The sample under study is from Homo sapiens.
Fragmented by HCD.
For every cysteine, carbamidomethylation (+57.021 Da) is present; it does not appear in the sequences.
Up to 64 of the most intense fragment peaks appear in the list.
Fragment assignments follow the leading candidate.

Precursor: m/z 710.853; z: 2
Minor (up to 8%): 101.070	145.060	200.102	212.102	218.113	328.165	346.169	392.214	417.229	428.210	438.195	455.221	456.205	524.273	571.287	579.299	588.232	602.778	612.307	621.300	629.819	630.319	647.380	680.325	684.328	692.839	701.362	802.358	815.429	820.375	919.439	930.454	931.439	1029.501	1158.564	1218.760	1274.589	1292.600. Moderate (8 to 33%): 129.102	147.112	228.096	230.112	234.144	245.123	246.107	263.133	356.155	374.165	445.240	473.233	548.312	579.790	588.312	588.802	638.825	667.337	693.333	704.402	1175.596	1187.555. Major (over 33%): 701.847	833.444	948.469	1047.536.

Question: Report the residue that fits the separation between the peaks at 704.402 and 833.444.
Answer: Gap: 129.042 | Match: glutamate (E) | Residue mass: 129.043

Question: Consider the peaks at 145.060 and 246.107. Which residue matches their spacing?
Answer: The residue matching the gap of 101.047 is threonine (T), residue mass 101.048.

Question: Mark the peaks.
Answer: 101.070 = immonium Q; 129.102 = y1-H2O+; 145.060 = b2+; 147.112 = y1+; 212.102 = internal-TQ-H2O; 218.113 = a3+; 228.096 = b3-H2O+; 230.112 = internal-TQ; 234.144 = y2+; 246.107 = b3+; 346.169 = a4+; 356.155 = b4-H2O+; 374.165 = b4+; 392.214 = y4+; 417.229 = y8++; 445.240 = a5+; 455.221 = b5-H2O+; 456.205 = b5-NH3+; 473.233 = b5+; 524.273 = y10++; 548.312 = y5+; 579.299 = y11-H2O++; 579.790 = y11-NH3++; 629.819 = y12-H2O++; 630.319 = y12-H2O++ isotope; 638.825 = y12++; 647.380 = y6+; 667.337 = y13++; 701.847 = prec-H2O++; 704.402 = y7+; 815.429 = y8-H2O+; 833.444 = y8+; 930.454 = y9-H2O+; 931.439 = y9-NH3+; 948.469 = y9+; 1047.536 = y10+; 1158.564 = y11-NH3+; 1175.596 = y11+; 1187.555 = b12+; 1274.589 = b13+

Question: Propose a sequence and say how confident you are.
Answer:
1. SGTQVDEGVRSASK, probability 99%